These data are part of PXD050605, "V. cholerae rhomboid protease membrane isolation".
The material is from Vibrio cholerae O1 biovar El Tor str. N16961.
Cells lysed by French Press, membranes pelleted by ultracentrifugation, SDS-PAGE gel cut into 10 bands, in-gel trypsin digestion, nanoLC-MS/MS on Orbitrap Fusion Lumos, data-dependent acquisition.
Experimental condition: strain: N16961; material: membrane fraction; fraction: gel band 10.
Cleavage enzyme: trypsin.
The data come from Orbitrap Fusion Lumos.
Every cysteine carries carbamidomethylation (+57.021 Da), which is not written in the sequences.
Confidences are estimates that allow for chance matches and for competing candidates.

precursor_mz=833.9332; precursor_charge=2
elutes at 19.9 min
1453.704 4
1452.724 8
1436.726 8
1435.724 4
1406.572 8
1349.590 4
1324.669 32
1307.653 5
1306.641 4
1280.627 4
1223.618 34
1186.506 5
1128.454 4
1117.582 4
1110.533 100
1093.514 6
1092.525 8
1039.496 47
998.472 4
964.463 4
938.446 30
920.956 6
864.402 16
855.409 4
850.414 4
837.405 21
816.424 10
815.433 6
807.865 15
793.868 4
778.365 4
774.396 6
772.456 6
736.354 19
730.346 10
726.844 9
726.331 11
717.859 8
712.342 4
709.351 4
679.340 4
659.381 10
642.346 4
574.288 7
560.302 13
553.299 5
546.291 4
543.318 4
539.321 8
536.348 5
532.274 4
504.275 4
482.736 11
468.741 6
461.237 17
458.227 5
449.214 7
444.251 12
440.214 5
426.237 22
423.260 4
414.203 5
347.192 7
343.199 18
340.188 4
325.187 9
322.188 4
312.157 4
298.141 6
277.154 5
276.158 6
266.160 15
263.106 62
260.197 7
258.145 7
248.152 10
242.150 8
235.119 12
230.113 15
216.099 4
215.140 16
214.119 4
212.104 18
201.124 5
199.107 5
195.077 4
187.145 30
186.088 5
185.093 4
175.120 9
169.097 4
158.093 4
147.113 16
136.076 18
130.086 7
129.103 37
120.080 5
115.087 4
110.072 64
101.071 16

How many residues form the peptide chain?
15 amino acid residues.

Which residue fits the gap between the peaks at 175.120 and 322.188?
It works out to 147.068, which fits phenylalanine (F) (residue mass 147.068).

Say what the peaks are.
{"175.120": "y1+", "322.188": "y2+", "679.340": "y5+", "736.354": "y6+", "837.405": "y7+", "938.446": "y8+", "1039.496": "y9+", "1110.533": "y10+", "1223.618": "y11+", "1324.669": "y12+", "1452.724": "y13+", "215.140": "b2+", "343.199": "b3+", "444.251": "b4+", "158.093": "y1-NH3+", "1092.525": "y10-H2O+", "1093.514": "y10-NH3+", "1307.653": "y12-NH3+", "717.859": "y13-H2O++", "774.396": "y14-H2O++", "325.187": "b3-H2O+", "426.237": "b4-H2O+", "539.321": "b5-H2O+", "187.145": "a2+", "212.104": "QT-H2O internal", "216.099": "TGG internal", "230.113": "QT internal", "242.150": "LQ internal", "101.071": "imm. Q", "110.072": "imm. H", "120.080": "imm. F", "136.076": "imm. Y"}

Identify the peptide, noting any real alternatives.
#1 TLQTIATTTGGHYFR (confidence 99%)
Likely co-fragmented peptide: HKAEYTPHVDTGDYIIVVNAEK (3+, m/z 833.76): y1+ 147.113, b2+ 266.160, y2+ 276.158, y3+ 347.192, y4+ 461.237, y5+ 560.302, y7+ 772.456, b8+ 964.463, y13+ 1436.726